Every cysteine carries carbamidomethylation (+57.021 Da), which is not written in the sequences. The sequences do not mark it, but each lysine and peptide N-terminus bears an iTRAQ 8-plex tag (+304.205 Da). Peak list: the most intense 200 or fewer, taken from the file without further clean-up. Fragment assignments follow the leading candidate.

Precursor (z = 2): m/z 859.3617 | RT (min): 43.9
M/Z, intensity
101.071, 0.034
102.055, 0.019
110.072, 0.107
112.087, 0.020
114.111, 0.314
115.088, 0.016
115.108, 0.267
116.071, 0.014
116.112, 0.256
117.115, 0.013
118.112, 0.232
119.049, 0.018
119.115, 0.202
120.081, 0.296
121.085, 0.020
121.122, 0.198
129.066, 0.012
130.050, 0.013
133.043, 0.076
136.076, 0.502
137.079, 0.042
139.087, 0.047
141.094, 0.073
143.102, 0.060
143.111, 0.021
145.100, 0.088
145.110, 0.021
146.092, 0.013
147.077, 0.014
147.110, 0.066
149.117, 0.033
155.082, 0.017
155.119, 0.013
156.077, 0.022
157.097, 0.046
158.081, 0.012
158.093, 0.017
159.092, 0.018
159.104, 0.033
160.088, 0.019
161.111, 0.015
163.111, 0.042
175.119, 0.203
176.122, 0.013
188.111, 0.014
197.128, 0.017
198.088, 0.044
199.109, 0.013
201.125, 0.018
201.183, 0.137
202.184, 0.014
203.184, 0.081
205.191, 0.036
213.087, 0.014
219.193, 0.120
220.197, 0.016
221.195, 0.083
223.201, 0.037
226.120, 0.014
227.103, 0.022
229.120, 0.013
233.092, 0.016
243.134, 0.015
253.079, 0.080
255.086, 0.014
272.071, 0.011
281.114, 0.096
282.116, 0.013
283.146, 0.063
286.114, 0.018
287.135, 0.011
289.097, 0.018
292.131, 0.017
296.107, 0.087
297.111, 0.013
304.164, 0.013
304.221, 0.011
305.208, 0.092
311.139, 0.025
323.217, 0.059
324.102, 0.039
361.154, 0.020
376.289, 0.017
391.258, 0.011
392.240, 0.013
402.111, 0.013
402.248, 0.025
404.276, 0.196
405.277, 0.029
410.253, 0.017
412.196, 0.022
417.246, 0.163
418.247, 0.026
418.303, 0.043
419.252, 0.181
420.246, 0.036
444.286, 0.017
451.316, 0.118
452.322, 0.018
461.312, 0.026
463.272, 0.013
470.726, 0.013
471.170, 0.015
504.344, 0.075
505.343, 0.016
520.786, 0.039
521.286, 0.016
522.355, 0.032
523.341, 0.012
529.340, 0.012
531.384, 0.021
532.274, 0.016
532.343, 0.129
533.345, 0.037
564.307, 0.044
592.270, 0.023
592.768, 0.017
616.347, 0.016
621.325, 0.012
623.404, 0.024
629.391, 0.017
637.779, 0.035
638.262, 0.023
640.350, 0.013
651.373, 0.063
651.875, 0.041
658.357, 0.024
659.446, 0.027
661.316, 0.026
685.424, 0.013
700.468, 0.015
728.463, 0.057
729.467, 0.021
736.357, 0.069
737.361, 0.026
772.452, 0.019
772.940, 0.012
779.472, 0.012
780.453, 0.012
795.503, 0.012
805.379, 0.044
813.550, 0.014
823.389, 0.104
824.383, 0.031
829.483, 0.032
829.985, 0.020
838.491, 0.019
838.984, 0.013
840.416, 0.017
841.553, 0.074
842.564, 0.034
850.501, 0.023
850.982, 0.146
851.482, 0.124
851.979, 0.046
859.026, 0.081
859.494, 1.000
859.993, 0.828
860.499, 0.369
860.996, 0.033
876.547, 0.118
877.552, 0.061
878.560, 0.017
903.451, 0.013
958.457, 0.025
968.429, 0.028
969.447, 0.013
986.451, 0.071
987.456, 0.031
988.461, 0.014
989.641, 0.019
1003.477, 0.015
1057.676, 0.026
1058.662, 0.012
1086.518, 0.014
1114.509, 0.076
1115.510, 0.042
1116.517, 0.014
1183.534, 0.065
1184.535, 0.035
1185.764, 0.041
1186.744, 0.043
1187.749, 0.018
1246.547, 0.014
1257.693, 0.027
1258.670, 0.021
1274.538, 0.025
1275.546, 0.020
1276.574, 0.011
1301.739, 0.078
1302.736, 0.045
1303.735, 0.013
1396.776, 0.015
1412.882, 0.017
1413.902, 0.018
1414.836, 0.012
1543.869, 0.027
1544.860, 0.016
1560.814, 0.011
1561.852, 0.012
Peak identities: y2 (281.114), b1 (404.276), b2 (564.307), b3 (621.325), b4 (736.357), b5 (823.389), b6 (986.451), b7 (1114.509), b8 (1274.538), b5-H2O (805.379), a1 (376.289), a6 (958.457), a7 (1086.518), a8 (1246.547), CYF internal (471.170), Imm-Q (101.071), Imm-C(cam) (133.043), Imm-Y (136.076), reporter (114.111), reporter (115.108), reporter (116.112), reporter (117.115), reporter (118.112), reporter (119.115), reporter (121.122), Imm-Y isotope (137.079), y2 isotope (282.116), b1 isotope (405.277), b4 isotope (737.361), b6 isotope (987.456), b6 2nd isotope (988.461), b7 isotope (1115.510), b7 2nd isotope (1116.517), b8 isotope (1275.546)
ID: VCGDSYQCYFD
Match confidence: 0.99
Mods: only the fixed ones
Calculated monoisotopic mass: 1716.7067 Da
Precursor error: +1.3 ppm
Cleavages seen: 9 of 10
From protein: Protein mesh (C7M84_003489, A0A423TMW9)
Residues: 857-867
Protein's organism: Penaeus vannamei
Measured neutral mass: 1716.709 Da
Peptide ends: one end was not made by the enzyme

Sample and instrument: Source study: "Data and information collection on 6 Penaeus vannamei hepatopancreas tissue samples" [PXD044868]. The sample material stems from Penaeus vannamei. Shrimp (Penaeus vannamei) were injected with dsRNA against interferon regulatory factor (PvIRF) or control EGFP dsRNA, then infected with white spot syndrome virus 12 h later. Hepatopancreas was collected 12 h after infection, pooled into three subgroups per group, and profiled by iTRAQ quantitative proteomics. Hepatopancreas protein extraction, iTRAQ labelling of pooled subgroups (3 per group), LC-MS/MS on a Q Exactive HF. Sample details: material: hepatopancreas; treatment: white spot syndrome virus infection; time: 12 h post infection. The digesting enzyme was trypsin. Analysis was carried out on Q Exactive HF.